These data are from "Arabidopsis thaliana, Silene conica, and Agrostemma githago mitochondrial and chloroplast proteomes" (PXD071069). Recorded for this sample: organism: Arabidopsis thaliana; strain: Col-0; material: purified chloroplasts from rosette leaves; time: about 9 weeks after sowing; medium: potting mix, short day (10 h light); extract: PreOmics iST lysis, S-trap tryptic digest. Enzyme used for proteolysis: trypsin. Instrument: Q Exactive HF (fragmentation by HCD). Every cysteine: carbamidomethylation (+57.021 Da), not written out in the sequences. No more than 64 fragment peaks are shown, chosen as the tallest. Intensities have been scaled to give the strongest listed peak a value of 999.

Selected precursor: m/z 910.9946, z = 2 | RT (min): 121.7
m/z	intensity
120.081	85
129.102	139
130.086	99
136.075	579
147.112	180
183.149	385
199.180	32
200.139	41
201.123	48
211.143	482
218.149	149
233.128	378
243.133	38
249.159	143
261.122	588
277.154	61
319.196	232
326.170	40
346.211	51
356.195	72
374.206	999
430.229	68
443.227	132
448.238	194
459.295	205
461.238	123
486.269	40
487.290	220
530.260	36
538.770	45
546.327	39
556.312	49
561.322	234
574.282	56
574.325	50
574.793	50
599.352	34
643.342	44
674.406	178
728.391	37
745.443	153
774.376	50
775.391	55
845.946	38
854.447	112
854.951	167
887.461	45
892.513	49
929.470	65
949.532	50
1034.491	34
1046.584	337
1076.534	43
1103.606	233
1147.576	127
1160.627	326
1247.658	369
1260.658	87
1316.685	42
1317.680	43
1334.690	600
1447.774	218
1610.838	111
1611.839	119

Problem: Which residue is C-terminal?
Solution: Lysine (K).

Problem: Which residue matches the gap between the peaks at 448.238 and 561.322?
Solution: The gap comes to 113.084. The residue that fits is leucine or isoleucine (L/I), residue mass 113.084.

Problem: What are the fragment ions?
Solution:
y1	147.112
y2	218.149
y3	319.196
y4	448.238
y5	561.322
y6	674.406
y7	745.443
y8	892.513
y9	949.532
y10	1046.584
y11	1103.606
y12	1160.627
y13	1247.658
y14	1334.690
y15	1447.774
y16	1610.838
y17^2	854.447
b2	211.143
b3	374.206
b4	487.290
b5	574.325
b8	775.391
b10	929.470
b11	1076.534
b12	1147.576
b13	1260.658
y1-H2O	129.102
y1-NH3	130.086
y2-H2O	200.139
y2-NH3	201.123
y4-H2O	430.229
y14-H2O	1316.685
b3-H2O	356.195
b5-H2O	556.312
b6-H2O	643.342
a2	183.149
a3	346.211
a4	459.295
a5	546.327
internal-PY-CO	233.128
internal-LE	243.133
internal-YL-CO	249.159
internal-PY	261.122
internal-YL	277.154
internal-PYLS	461.238
internal-PGFAL	486.269
internal-PGFALL	599.352
imm(F)	120.081
imm(Y)	136.075
y17^2 isotope	854.951
y14-H2O isotope	1317.680
y16 isotope	1611.839

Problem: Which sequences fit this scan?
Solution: LPYLSSGGPGFALLETAK
Confidence in the match: firm, 99%